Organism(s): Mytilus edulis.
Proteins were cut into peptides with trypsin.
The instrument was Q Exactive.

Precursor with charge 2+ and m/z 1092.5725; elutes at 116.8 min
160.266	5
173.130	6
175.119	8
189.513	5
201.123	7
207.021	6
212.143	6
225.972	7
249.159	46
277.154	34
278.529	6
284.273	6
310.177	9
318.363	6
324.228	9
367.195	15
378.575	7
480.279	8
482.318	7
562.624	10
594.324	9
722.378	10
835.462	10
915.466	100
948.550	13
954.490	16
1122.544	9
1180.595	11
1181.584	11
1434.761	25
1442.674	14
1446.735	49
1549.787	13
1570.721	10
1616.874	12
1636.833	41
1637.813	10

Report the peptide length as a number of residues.
19 residues long.

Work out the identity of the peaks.
int SL (201.123) | a2 (249.159) | b2 (277.154) | y2 (310.177) | y3 (367.195) | y4 (480.279) | y5 (594.324) | y6 (722.378) | y7 (835.462) | y8 (948.550) | y17++ (954.490) | y12 (1434.761) | y13 (1549.787) | y14 (1636.833)

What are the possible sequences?
YIASLSDDENKLIQNLGYK, probability 90%

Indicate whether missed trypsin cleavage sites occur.
1, on the C-terminal side of K11.

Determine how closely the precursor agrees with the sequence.
The theoretical m/z is 1092.5628, which gives an error of +8.9 ppm.

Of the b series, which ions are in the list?
b2.

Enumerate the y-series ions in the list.
y2, y3, y4, y5, y6, y7, y8, y12, y13, y14 and y17.